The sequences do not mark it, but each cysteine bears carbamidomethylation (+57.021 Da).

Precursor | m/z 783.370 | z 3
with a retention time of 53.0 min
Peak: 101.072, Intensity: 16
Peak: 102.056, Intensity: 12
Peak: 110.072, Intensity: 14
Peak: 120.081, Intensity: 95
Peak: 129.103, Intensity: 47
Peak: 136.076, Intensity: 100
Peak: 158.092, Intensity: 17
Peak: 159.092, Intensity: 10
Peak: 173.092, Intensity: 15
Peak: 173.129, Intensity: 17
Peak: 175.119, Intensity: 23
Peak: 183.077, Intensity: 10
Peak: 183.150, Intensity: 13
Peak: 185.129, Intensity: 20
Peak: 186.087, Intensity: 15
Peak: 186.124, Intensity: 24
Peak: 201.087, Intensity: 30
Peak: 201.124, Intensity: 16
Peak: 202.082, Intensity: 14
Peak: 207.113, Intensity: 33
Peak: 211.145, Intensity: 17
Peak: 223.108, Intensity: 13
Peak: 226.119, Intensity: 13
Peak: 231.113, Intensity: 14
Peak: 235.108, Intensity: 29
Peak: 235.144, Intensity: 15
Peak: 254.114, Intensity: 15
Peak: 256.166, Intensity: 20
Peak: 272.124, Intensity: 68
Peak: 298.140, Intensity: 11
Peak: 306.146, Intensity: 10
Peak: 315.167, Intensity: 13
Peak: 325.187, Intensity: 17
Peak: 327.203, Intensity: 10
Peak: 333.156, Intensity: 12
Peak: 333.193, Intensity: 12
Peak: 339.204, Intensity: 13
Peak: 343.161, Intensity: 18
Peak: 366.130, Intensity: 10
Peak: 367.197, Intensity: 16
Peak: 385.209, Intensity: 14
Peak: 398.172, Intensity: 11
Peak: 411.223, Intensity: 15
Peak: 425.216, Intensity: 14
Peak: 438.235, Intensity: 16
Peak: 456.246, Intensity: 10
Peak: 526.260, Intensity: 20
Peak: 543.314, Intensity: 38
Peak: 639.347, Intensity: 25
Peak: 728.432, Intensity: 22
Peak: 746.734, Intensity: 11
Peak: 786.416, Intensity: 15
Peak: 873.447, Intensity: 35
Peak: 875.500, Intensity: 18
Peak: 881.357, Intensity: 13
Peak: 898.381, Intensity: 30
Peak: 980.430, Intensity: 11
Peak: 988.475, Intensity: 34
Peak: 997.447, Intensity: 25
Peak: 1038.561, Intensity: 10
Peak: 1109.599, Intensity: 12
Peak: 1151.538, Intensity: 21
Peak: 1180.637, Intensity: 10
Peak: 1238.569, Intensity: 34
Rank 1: QAHDAFNGGVLSYDSFLTSYR - near certain, 99%
PTMs: none; Monoisotopic mass: 2347.0869 Da; Backbone bonds with an ion: 11 of 20; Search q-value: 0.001
What each peak is: 101.072 = a(1); 110.072 = immonium H; 120.081 = immonium F; 136.076 = immonium Y; 158.092 = y(1)-NH3; 173.129 = int LS-CO; 175.119 = y(1); 183.077 = b(2)-NH3; 201.124 = int LS; 207.113 = int SF-CO; 235.108 = int SF; 327.203 = int GGVL; 333.156 = int AFN; 366.130 = int SYD; 425.216 = y(3); 526.260 = y(4); 639.347 = y(5); 786.416 = y(6); 873.447 = y(7); 881.357 = b(9)-NH3; 898.381 = b(9); 980.430 = b(10)-NH3; 988.475 = y(8); 997.447 = b(10); 1151.538 = y(9); 1238.569 = y(10)

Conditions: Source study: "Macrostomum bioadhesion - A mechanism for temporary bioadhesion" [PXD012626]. The biological source of the sample is Macrostomum lignano. Sample details: strain: DV1; material: tail tissue; extract: deglycosylated. Protein cleavage by trypsin. Instrument = Q Exactive; fragmentation = HCD.